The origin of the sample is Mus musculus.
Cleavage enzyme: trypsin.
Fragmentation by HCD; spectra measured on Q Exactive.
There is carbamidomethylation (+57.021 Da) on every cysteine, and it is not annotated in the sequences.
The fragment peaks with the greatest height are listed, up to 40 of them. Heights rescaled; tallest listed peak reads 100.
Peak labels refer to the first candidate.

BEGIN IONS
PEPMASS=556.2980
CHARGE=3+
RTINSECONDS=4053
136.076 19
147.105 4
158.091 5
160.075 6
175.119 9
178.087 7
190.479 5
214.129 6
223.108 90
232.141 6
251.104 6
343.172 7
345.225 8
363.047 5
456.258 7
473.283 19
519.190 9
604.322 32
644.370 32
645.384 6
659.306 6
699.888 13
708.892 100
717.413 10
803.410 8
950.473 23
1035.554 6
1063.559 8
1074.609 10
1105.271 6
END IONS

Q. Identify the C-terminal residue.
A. Residue: arginine (R).

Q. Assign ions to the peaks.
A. 175.119 = y1 +R, 232.141 = y2 +G, 345.225 = y3 +L, 473.283 = y4 +Q, 604.322 = y5 +M, 717.413 = y6 +I, 1074.609 = y9 +PLF, 644.370 = y11++ +GR, 708.892 = y12++ +E, 251.104 = b2 +SY, 803.410 = b7, 950.473 = b8 +F, 1063.559 = b9 +I, 158.091 = y1-NH3, 214.129 = y2-H2O, 456.258 = y4-NH3, 699.888 = y12-H2O++, 223.108 = a2, 343.172 = int(EGR), 136.076 = imm Y

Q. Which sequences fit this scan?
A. SYEGRPLFIMQLGR (confidence 0.99)

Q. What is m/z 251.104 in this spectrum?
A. Peak at m/z 251.104, assigned b2: the first 2 residues (SY), charge 1+.

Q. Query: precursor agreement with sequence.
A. The error is +3.6 ppm, given a calculated m/z of 556.2960.